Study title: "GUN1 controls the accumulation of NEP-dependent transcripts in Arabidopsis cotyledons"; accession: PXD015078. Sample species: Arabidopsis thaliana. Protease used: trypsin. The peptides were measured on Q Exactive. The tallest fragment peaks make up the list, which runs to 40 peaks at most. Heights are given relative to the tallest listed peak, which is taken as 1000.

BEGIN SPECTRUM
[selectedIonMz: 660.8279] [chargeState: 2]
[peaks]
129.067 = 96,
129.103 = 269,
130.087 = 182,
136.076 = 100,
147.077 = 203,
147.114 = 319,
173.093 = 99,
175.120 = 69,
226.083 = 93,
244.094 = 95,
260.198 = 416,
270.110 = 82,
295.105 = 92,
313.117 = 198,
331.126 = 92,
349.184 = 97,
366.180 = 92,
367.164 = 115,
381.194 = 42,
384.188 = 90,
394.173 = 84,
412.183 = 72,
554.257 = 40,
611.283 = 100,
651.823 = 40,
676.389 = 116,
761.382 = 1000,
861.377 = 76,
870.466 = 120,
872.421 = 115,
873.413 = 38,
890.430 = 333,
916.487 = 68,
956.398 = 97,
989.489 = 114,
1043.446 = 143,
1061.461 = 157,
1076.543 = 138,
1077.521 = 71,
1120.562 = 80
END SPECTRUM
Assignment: EASYGHSTLDIK - good, 90%
Chemical formula: C57H89N15O21 | Explained intensity: 36% | Bond coverage: 5 of 11 | Precursor neutral mass: 1319.641 Da | Order not fixed by the main ion series: E1-A2, S3-Y4, G5-H6, S7-D10
Annotated peaks: 147.11: y1; 260.20: y2; 676.39: y6; 870.47: y8; 1120.56: y10; 1061.46: b10; 129.10: y1-H2O; 130.09: y1-NH3; 270.11: b3-H2O; 1043.45: b10-H2O; 173.09: a2; 651.82: precursor-H2O 2+; 136.08: imm(Y)